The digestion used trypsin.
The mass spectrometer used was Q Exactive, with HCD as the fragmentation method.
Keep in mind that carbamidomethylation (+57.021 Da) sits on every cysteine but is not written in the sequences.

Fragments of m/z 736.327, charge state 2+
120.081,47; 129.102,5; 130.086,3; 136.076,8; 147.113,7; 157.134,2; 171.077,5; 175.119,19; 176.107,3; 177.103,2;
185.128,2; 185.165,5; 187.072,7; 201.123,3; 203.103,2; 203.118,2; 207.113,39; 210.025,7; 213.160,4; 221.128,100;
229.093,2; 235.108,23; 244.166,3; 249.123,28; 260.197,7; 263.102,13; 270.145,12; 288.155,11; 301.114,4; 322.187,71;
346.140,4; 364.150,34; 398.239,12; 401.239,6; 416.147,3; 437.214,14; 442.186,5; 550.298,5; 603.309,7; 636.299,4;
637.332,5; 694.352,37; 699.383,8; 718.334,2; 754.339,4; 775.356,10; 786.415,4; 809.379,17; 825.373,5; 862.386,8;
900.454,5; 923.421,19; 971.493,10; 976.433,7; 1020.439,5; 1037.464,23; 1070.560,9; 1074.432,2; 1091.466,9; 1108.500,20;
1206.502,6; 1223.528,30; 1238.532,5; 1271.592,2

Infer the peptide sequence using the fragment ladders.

In neutral form, the 2+ precursor at m/z 736.327 has a mass of 1470.639 Da.

y series, read from the C-terminus, starting from water plus a proton (19.018):
y1 175.119: +156.101 = R
y2 322.187: +147.068 = F
y3 437.214: +115.027 = D
y4 550.298: +113.084 = L/I
y5 637.332: +87.034 = S
y6 694.352: +57.020 = G
y7 809.379: +115.027 = D
y8 923.421: +114.042 = N
y9 1037.464: +114.043 = N
y10 1108.500: +71.036 = A
y11 1223.528: +115.028 = D
Going from the last y ion to the whole peptide (MH+): 248.12 = maybe F + T; order not shown

b ladder, read from the N-terminal end, beginning with a proton (1.007):
b2 249.123: +248.116 = maybe F + T; order not shown
b3 364.150: +115.027 = D

Reading, N- to C-terminus: (248.116 Da)DANNDGSLDFR (unresolved stretches are given as masses). Leu and Ile weigh the same, so both are written L.

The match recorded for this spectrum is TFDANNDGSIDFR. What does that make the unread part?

TF accounts for the 248.116 gap (calc. 248.116).
Calculated mass 1470.638 Da; observed 1470.639 Da.

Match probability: 99%
Identified fragments: y1 175.119, y2 322.187, y3 437.214, y4 550.298, y5 637.332, y6 694.352, y7 809.379, y8 923.421, y9 1037.464, y10 1108.500, y11 1223.528, b2 249.123, b3 364.150, y9-NH3 1020.439, y10-NH3 1091.466, y11-NH3 1206.502, b3-H2O 346.140, a2 221.128, internal-DA 187.072, internal-SI 201.123, internal-NN 229.093, internal-FD-CO 235.108, internal-FD 263.102, internal-DAN 301.114, Imm-F 120.081